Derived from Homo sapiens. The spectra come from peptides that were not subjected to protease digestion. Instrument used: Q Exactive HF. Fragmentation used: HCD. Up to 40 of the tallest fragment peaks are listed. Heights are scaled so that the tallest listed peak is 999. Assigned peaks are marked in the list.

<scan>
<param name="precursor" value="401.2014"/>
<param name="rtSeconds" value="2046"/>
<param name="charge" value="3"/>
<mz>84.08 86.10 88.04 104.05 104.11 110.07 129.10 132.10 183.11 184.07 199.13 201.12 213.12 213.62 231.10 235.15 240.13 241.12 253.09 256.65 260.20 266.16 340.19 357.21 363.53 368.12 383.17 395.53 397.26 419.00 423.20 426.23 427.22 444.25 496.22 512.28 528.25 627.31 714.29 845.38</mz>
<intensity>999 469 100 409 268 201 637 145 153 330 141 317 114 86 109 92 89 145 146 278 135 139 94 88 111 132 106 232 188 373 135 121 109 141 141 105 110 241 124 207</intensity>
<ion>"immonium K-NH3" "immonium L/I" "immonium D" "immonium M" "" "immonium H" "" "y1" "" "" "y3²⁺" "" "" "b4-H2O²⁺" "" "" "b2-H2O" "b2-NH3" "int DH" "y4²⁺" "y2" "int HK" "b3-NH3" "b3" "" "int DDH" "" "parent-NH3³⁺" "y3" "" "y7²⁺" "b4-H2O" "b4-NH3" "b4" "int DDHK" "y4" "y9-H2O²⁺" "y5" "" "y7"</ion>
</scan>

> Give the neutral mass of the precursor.
Mass (neutral) 1200.582 Da, computed as (m/z − 1.00728) × 3.

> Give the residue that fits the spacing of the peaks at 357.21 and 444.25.
Between the peaks lies a gap of 87.04, matching serine (S), for which the residue mass is 87.03.

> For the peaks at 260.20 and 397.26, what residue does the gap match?
Measured gap 137.06 versus residue mass 137.06: a match to histidine (H).

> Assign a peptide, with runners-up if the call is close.
1. KEVSMDDHKL | 0.99